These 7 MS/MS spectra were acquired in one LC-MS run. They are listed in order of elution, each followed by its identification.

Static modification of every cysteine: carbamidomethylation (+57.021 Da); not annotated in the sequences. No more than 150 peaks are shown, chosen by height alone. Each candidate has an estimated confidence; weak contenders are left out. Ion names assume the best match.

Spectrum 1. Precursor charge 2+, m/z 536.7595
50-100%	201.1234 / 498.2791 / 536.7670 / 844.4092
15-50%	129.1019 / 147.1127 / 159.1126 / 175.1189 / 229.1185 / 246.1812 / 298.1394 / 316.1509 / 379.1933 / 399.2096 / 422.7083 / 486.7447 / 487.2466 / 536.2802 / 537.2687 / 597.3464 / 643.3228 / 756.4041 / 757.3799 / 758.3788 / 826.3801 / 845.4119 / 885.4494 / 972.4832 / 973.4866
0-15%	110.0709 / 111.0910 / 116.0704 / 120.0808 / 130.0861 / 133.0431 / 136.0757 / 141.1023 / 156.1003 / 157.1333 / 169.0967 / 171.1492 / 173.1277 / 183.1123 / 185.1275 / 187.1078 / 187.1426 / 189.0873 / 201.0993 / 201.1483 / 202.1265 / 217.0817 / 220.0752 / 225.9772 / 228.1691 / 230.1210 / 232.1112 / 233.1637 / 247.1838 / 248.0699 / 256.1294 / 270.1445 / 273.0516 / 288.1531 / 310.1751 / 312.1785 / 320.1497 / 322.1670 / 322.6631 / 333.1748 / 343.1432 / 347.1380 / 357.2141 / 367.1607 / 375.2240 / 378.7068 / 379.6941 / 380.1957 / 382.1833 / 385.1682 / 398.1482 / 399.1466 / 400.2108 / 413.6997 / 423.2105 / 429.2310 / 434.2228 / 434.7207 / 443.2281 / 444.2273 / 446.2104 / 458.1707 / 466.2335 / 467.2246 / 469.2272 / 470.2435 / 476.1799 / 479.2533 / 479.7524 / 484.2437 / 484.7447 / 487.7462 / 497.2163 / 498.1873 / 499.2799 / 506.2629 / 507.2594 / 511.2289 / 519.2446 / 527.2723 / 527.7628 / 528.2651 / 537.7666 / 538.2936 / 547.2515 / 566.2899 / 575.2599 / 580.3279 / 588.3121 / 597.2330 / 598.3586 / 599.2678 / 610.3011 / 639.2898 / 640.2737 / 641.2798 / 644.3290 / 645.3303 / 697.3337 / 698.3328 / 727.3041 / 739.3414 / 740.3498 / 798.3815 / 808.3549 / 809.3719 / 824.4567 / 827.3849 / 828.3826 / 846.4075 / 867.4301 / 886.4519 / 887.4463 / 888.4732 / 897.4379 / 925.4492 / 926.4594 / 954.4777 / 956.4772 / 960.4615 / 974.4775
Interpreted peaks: {"175.12": "y_1", "312.18": "y_2", "399.21": "y_3", "498.28": "y_4", "597.35": "y_5", "757.38": "y_6", "379.19": "y_6++", "844.41": "y_7", "422.71": "y_7++", "479.25": "y_8++", "229.12": "b_2", "316.15": "b_3", "476.18": "b_4", "382.18": "y_3-NH3", "740.35": "y_6-NH3", "413.70": "y_7-H2O++", "470.24": "y_8-H2O++", "298.14": "b_3-H2O", "458.17": "b_4-H2O", "201.12": "a_2", "288.15": "a_3", "527.76": "precursor-H2O++", "536.77": "precursor++", "220.08": "SC-CO internal", "248.07": "SC internal", "347.14": "SCV internal", "446.21": "SCVV internal", "110.07": "imm(H)", "133.04": "imm(C(cam))", "202.13": "a_2 M+1", "230.12": "b_2 M+1", "379.69": "y_6++ M+1", "400.21": "y_3 M+1", "423.21": "y_7++ M+1", "479.75": "y_8++ M+1", "499.28": "y_4 M+1", "528.27": "precursor-H2O++ M+1", "537.27": "precursor++ M+1", "537.77": "precursor++ M+2", "758.38": "y_6 M+1", "845.41": "y_7 M+1"}
Potential peptides:
1) DLSCVVSHR - high, 90%
Mods: only the fixed ones | Measured neutral mass: 1071.504 Da
Probable second peptide in the scan: VSELHMEVK [z=2] - y_1 147.11, b_2 187.11, y_2 246.18, y_3 375.22, y_4 506.26, b_5 566.29, y_5 643.32, b_6 697.33, y_6 756.40, b_7 826.38, y_7 885.45, b_8 925.45, y_8 972.48

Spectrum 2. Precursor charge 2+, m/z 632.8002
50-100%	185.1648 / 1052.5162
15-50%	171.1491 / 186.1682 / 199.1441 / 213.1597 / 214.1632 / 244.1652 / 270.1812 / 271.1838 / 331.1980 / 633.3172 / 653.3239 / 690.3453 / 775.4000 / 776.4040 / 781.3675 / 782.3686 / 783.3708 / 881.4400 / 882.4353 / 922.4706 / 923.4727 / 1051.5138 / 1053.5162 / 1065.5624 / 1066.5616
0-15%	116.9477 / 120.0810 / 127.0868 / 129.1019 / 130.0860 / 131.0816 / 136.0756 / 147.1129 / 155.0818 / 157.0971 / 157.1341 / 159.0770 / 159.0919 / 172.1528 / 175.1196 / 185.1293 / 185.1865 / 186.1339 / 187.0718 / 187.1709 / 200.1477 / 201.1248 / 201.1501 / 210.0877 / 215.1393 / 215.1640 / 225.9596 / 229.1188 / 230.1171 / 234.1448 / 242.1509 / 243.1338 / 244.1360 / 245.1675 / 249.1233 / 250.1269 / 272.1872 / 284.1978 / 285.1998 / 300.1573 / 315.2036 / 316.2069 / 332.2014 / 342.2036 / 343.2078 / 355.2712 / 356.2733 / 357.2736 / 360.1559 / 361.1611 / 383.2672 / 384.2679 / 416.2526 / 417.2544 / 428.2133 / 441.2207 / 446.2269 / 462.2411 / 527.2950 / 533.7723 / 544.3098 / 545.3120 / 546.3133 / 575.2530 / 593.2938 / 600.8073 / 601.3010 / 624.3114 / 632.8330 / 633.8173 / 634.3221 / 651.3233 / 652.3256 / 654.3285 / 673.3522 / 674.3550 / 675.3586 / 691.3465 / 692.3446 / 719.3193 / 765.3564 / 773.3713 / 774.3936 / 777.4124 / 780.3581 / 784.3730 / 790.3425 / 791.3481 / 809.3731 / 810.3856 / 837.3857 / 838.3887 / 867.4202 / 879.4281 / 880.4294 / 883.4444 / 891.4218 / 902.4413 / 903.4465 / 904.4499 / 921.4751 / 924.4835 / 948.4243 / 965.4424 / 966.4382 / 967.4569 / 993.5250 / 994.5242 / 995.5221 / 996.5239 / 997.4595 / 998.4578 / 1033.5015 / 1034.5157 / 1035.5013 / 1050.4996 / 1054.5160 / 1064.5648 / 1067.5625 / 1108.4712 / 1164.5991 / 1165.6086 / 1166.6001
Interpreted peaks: {"147.11": "y_1", "234.14": "y_2", "331.20": "y_3", "446.23": "y_4", "593.29": "y_5", "690.35": "y_6", "837.39": "y_7", "965.44": "y_8", "187.07": "b_2", "300.16": "b_3", "428.21": "b_4", "575.25": "b_5", "129.10": "y_1-H2O", "130.09": "y_1-NH3", "948.42": "y_8-NH3", "967.46": "b_9-CH4SO", "159.08": "a_2", "120.08": "imm(F)", "332.20": "y_3 M+1", "691.35": "y_6 M+1", "692.34": "y_6 M+2", "838.39": "y_7 M+1", "966.44": "y_8 M+1"}
Potential peptides:
1) ADIQM[Oxidation]PFDPSK - high, 90%
Mods: oxidation on M5 | Measured neutral mass: 1263.586 Da
Probable second peptide in the scan: VVALVEGQQYR [z=2] - y_1 175.12, b_2 199.14, b_3 270.18, b_4 383.27, y_5 651.32, y_7 879.43

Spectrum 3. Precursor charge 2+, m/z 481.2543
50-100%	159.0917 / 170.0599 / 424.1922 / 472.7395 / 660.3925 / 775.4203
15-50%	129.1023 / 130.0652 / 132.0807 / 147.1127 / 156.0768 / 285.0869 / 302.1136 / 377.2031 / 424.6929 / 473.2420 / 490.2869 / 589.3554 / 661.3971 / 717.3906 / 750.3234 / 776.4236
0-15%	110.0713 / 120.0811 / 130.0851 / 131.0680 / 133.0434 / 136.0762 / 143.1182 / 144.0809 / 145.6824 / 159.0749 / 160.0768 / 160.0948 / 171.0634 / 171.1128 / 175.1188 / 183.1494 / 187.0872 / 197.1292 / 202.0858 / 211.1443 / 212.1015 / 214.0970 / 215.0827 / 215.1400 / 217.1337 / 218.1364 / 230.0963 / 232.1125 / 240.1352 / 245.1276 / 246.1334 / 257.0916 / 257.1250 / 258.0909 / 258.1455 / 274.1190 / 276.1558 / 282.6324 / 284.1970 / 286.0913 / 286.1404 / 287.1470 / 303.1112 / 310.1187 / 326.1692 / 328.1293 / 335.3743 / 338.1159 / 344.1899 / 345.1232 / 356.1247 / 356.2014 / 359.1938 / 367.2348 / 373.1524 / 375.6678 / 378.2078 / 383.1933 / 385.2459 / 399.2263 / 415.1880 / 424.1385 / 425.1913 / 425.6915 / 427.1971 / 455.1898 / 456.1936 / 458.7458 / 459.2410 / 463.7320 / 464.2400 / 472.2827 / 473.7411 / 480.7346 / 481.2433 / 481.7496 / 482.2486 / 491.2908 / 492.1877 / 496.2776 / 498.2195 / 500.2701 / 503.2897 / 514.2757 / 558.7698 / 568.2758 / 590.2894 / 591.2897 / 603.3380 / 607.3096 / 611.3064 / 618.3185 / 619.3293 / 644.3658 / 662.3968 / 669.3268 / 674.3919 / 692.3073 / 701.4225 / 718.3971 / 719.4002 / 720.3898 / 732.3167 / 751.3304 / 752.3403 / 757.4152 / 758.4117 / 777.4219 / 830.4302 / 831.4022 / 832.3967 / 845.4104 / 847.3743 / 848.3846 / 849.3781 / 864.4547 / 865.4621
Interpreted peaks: {"147.11": "y_1", "276.16": "y_2", "377.20": "y_3", "490.29": "y_4", "589.36": "y_5", "660.39": "y_6", "775.42": "y_7", "302.11": "b_2", "373.15": "b_3", "129.10": "y_1-H2O", "130.09": "y_1-NH3", "258.15": "y_2-H2O", "359.19": "y_3-H2O", "757.42": "y_7-H2O", "274.12": "a_2", "472.74": "precursor-NH3++", "143.12": "AV-CO internal", "171.11": "AV internal", "197.13": "IT-H2O internal", "215.14": "IT internal", "284.20": "AVI internal", "286.14": "DAV internal", "385.25": "AVIT internal", "399.23": "DAVI internal", "159.09": "imm(W)", "160.09": "imm(W) M+1", "287.15": "DAV internal M+1", "378.21": "y_3 M+1", "473.24": "precursor-NH3++ M+1", "473.74": "precursor-NH3++ M+2", "491.29": "y_4 M+1", "661.40": "y_6 M+1", "662.40": "y_6 M+2", "776.42": "y_7 M+1", "777.42": "y_7 M+2"}
Potential peptides:
1) WDAVITEK - very high, 99%
Mods: none | Measured neutral mass: 960.494 Da
Probable second peptide in the scan: PFVDIQSR [z=2] - y_1 175.12, b_2 245.13, y_4 503.29, y_5 618.32, y_6 717.39, y_7 864.45

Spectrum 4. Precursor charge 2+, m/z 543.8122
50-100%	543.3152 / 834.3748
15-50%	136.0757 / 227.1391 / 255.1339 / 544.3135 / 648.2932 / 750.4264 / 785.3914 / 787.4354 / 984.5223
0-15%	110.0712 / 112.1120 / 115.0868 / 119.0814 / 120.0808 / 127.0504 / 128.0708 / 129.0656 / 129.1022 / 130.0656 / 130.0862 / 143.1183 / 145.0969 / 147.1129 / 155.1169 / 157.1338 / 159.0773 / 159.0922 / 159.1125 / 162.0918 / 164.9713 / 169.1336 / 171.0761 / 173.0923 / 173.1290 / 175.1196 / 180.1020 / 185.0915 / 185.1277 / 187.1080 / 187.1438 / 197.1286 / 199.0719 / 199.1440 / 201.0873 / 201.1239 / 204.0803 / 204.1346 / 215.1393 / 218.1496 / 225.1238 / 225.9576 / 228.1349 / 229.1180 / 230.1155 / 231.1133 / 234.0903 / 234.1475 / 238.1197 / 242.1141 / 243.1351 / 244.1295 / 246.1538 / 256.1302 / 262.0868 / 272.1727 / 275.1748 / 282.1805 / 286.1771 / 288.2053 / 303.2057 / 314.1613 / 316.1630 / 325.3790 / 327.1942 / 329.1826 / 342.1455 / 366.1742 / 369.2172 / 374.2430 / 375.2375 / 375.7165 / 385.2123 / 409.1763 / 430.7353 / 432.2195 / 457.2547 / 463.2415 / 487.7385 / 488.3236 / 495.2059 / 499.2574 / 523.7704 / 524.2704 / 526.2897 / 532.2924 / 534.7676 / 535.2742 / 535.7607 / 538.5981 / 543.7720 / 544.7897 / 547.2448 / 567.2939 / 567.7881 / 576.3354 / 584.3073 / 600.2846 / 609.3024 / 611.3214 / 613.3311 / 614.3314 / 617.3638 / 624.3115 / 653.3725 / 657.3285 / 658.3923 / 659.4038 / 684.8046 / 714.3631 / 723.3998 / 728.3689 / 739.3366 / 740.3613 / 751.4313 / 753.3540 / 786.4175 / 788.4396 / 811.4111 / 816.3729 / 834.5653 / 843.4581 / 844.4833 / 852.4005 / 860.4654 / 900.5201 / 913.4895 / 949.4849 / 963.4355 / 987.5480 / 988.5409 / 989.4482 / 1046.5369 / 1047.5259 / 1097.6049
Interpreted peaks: {"147.11": "y_1", "204.13": "y_2", "303.21": "y_3", "374.24": "y_4", "658.39": "y_7", "787.44": "y_8", "900.52": "y_9", "987.55": "y_10", "187.11": "b_2", "129.10": "y_1-H2O", "130.09": "y_1-NH3", "286.18": "y_3-NH3", "385.21": "y_8-H2O++", "282.18": "b_3-H2O", "159.11": "a_2", "788.44": "y_8 M+1"}
Potential peptides:
1) VSIEGNIAVGK - high, 90%
Mods: none | Measured neutral mass: 1085.610 Da
Probable second peptide in the scan: AEIAAQPPVEGSYAAR [z=3] - y_1 175.12, b_2 201.09, y_5 567.29, b_6 584.31, y_6 624.31, y_7 753.35, y_9 949.48, y_10 1046.54

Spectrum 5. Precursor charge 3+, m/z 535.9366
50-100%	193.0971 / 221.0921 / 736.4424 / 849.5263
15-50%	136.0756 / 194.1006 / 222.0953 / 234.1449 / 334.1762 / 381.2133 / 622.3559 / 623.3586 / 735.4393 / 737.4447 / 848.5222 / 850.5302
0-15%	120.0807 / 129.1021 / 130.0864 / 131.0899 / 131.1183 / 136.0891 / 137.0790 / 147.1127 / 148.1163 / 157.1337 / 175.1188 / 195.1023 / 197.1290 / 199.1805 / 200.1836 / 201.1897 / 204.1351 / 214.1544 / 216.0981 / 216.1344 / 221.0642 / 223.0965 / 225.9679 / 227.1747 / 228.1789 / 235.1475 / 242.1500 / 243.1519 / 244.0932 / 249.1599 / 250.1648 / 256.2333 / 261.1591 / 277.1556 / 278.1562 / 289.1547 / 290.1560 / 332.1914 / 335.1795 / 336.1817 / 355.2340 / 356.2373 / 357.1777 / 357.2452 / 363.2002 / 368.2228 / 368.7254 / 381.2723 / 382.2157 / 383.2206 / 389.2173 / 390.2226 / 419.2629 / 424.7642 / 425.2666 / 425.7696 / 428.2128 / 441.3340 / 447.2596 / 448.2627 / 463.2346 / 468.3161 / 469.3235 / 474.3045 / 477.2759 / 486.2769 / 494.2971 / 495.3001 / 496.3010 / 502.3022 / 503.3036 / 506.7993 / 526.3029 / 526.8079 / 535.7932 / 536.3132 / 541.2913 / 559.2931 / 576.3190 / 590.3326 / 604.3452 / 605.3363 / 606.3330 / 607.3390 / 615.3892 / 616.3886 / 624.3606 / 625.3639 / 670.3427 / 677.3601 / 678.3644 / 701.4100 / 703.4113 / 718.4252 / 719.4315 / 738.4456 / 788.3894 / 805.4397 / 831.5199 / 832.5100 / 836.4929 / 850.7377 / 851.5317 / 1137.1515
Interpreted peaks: {"147.11": "y_1", "204.14": "y_2", "332.19": "y_3", "463.23": "y_4", "576.32": "y_5", "677.36": "y_6", "244.09": "b_2", "357.18": "b_3", "428.21": "b_4", "670.34": "b_6", "129.10": "y_1-H2O", "130.09": "y_1-NH3", "559.29": "y_5-NH3", "216.10": "a_2", "131.09": "y_1-NH3 M+1", "148.12": "y_1 M+1", "678.36": "y_6 M+1"}
Potential peptides:
1) NELAIEMQTLMQGK - high, 90%
Mods: none | Measured neutral mass: 1604.788 Da

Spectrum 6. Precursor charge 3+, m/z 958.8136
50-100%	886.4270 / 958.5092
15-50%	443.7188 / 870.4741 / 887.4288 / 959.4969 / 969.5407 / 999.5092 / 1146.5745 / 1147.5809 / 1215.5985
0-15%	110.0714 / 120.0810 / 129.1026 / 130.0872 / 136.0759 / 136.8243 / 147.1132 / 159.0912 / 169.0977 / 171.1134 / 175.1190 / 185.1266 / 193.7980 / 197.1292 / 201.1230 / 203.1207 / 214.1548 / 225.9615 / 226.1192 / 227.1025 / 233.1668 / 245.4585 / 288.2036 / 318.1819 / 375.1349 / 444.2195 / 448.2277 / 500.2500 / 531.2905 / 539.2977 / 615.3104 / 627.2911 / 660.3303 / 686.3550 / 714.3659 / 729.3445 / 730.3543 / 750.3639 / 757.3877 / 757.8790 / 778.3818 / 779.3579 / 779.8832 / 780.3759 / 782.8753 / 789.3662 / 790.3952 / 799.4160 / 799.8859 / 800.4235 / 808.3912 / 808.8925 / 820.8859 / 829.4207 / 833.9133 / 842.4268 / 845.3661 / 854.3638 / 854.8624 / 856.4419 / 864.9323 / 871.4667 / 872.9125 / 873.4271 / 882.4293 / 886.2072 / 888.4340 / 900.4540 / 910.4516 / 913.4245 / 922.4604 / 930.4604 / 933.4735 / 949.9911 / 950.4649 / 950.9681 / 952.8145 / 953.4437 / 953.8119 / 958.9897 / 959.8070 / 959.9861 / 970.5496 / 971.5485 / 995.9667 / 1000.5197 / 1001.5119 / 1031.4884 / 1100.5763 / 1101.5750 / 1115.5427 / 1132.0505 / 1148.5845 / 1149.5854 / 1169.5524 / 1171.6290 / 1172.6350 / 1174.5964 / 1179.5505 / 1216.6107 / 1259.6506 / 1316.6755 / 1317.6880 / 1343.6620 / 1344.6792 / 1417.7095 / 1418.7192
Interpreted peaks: {"175.12": "y_1", "288.20": "y_2", "531.29": "y_4", "660.33": "y_5", "789.37": "y_6", "886.43": "y_7", "443.72": "y_7++", "999.51": "y_8", "500.25": "y_8++", "1146.57": "y_9", "1259.65": "y_10", "1316.68": "y_11", "1417.71": "y_12", "953.44": "y_16++", "615.31": "b_5", "686.36": "b_6", "799.42": "b_7", "870.47": "b_8", "969.54": "b_9", "1100.58": "b_10", "1215.60": "b_11", "1343.66": "b_12", "729.34": "b_13++", "779.88": "b_14++", "808.39": "b_15++", "864.93": "b_16++", "757.39": "y_13-H2O++", "757.88": "y_13-NH3++", "197.13": "b_2-H2O", "799.89": "b_15-NH3++", "952.81": "precursor-H2O+++", "171.11": "AV internal", "185.13": "AL internal", "227.10": "PE internal", "318.18": "GLF internal", "375.13": "MDQ internal", "120.08": "imm(F)", "444.22": "y_7++ M+1", "800.42": "b_7 M+1", "808.89": "b_15++ M+1", "887.43": "y_7 M+1", "888.43": "y_7 M+2", "970.55": "b_9 M+1", "971.55": "b_9 M+2", "1000.52": "y_8 M+1", "1101.58": "b_10 M+1", "1147.58": "y_9 M+1", "1148.58": "y_9 M+2", "1149.59": "y_9 M+3", "1216.61": "b_11 M+1", "1317.69": "y_11 M+1", "1418.72": "y_12 M+1"}
Potential peptides:
1) TIRDEALAVMDQNTGLFIPEEENLR - very high, 99%
Mods: none | From protein: Aspartyl/asparaginyl beta-hydroxylase-like (LOC118290937, A0A8D3D792) | Measured neutral mass: 2873.419 Da

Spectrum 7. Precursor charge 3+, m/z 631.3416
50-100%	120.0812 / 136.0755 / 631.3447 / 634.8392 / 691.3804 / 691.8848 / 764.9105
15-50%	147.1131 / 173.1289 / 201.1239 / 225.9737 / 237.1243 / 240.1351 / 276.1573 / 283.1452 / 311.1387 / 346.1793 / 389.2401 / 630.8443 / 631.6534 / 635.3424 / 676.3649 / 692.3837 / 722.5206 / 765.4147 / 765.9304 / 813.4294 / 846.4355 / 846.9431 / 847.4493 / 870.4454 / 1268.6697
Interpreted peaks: {"147.11": "y_1", "276.16": "y_2", "389.24": "y_3", "676.36": "y_6", "813.43": "y_7", "870.45": "y_8", "1268.67": "y_12", "634.84": "y_12++", "691.38": "y_13++", "764.91": "y_14++", "201.12": "b_2", "346.18": "b_3-H2O", "173.13": "a_2", "283.15": "YF-CO internal", "311.14": "YF internal", "120.08": "imm(F)", "136.08": "imm(Y)", "635.34": "y_12++ M+1", "691.88": "y_13++ M+1", "692.38": "y_13++ M+2", "765.41": "y_14++ M+1"}
Potential peptides:
1) VTYFLGDILGHGMVLEK - high, 90%
Mods: none | Measured neutral mass: 1891.003 Da

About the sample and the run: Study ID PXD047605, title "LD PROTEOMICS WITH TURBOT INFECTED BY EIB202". The biological source of the sample is Scophthalmus maximus. Sample conditions: material: liver lipid droplets; time: 48 hours post-injection; treatment: PBS injection (control). Protease used: trypsin. Instrument used: Q Exactive HF. Fragmentation used: HCD.